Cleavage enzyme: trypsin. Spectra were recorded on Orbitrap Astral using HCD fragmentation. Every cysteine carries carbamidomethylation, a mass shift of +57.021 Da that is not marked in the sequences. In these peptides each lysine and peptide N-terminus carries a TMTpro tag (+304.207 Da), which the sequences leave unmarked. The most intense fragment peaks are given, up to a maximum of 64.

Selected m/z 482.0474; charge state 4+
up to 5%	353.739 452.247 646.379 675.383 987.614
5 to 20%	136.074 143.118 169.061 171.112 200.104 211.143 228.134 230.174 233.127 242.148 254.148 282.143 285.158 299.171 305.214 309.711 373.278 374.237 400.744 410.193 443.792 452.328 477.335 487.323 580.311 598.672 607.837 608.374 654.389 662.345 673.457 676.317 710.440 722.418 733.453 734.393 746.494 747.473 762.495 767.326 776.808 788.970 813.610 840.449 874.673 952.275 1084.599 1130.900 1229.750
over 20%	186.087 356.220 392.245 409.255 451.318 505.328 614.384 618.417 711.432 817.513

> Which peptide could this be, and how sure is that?
#1 SLLQAVANLPYK, probability 99%

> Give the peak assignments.
711.432 [y3+], 451.318 [y1+], 505.328 [b2+], 392.245 [b1+], 618.417 [b3+], 614.384 [y2+], 356.220 [y3++], 817.513 [b5+], 186.087 [AN internal], 654.389 [y9++], 487.323 [b2-H2O+], 143.118 [AV-CO internal], 136.074 [immonium Y], 242.148 [LQ internal], 171.112 [AV internal], 299.171 [QAV internal], 305.214 [whole tag], 477.335 [a2+], 200.104 [QA internal], 228.134 [NL internal], 211.143 [LP internal], 987.614 [b7+]

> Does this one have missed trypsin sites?
None were missed.

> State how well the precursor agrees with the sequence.
That is an error of -2.0 ppm, since the calculated m/z is 482.0483.